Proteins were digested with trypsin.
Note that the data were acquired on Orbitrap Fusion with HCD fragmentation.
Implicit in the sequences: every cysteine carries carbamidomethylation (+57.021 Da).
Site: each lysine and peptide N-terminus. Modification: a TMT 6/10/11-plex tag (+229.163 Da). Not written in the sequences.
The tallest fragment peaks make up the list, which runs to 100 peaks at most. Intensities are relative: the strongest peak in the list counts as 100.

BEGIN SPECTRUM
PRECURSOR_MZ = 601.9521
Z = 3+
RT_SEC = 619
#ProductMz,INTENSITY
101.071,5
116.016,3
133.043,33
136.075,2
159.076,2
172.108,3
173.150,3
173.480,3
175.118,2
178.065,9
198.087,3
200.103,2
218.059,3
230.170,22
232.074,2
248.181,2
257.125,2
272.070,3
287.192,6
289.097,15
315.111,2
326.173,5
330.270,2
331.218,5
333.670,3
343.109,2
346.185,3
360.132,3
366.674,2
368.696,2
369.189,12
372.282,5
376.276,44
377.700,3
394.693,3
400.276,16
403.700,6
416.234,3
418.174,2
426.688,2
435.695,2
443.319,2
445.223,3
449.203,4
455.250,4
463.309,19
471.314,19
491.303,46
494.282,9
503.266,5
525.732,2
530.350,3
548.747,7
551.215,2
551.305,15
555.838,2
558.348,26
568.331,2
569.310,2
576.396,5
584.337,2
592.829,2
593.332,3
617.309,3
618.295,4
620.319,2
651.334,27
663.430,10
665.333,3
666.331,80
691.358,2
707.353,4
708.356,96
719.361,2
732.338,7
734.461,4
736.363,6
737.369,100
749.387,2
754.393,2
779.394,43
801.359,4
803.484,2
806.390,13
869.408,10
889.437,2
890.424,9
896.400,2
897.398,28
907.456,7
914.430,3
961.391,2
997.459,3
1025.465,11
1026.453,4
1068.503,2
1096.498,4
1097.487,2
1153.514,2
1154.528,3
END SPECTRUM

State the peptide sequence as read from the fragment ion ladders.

The precursor appears at m/z 601.9521 with charge 3+; its neutral mass is 1802.834 Da.

y series, reading in from the C-terminus, initial value water plus a proton (19.018):
y1 376.276: +357.258 = K(+229.16)
y2 491.303: +115.027 = D
y3 651.334: +160.031 = C(+57.02)
y4 708.356: +57.022 = G
y5 779.394: +71.038 = A
y6 907.456: +128.062 = Q
From the last y ion to the intact peptide (MH+): 896.39 = a gap that this step does not resolve

From the N-terminus, the b series, with one proton (1.007) as its origin:
b1 331.218: +330.211 = T with the terminal +229.16
b2 494.282: +163.064 = Y
b3 551.305: +57.023 = G
b4 666.331: +115.026 = tentatively D
b5 737.369: +71.038 = A
b6 897.398: +160.029 = C(+57.02)
b7 1025.465: +128.067 = Q
b8 1096.498: +71.033 = A
b9 1153.514: +57.016 = G
From the final b ion to the whole peptide (MH+ minus water): 632.32 = a gap that this step does not resolve

What the steps support is TYG(115.026 Da)ACQAGCDK; they leave the rest open.

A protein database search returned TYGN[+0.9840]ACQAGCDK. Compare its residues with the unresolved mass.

115.026: N[+0.9840], 115.027 by calculation
Peptide mass: 1802.833 Da (calculated).

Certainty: near certain, 99%
Matched peaks: 101.07 (imm(Q)); 133.04 (imm(C(cam))); 136.08 (imm(Y)); 172.11 (internal QA-CO); 200.10 (internal QA); 218.06 (internal GC); 230.17 (whole tag); 232.07 (internal AC); 257.13 (internal QAG); 289.10 (internal CQ); 326.17 (y3++); 331.22 (b1); 360.13 (internal ACQ); 376.28 (y1); 445.22 (y6-H2O++); 491.30 (y2); 494.28 (b2); 525.73 (y7-NH3++); 551.31 (b3); 651.33 (y3); 666.33 (b4); 708.36 (y4); 719.36 (b5-H2O); 737.37 (b5); 779.39 (y5); 869.41 (a6); 889.44 (y6-H2O); 890.42 (y6-NH3); 897.40 (b6); 907.46 (y6); 997.46 (a7); 1025.47 (b7); 1068.50 (a8); 1096.50 (b8); 1153.51 (b9)